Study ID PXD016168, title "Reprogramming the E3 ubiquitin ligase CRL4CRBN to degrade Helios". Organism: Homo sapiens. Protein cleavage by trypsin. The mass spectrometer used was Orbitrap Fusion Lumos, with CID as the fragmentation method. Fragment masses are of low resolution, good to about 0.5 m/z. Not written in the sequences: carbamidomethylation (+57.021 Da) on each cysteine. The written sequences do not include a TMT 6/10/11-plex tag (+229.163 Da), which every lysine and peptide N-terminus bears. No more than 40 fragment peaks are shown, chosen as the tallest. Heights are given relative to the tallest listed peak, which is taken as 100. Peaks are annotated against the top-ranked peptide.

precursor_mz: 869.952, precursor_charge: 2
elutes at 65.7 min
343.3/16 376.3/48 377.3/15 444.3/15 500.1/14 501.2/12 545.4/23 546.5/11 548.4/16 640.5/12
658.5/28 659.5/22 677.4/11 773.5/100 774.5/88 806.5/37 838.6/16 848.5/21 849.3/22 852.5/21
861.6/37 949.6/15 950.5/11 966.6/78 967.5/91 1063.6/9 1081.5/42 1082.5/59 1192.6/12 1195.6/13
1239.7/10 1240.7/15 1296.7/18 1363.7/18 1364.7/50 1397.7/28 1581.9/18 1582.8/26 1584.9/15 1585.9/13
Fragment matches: [(343.3, "b1"), (376.3, "y1"), (377.3, "y1 isotope"), (444.3, "b2"), (545.4, "b3"), (546.5, "b3 isotope"), (548.4, "y3"), (640.5, "b4-18"), (658.5, "b4"), (677.4, "y4"), (773.5, "b5"), (806.5, "y5"), (949.6, "y6-17"), (950.5, "y6-17 isotope"), (966.6, "y6"), (1063.6, "y7-18"), (1081.5, "y7"), (1363.7, "b10")]
Assignment: LTTIN[+0.9840]CEEGDK (99%)
Mods: deamidation on N5; Chemical formula: C67[13C]8H125N15[15N]2O27S; Bonds covered: 9 of 10; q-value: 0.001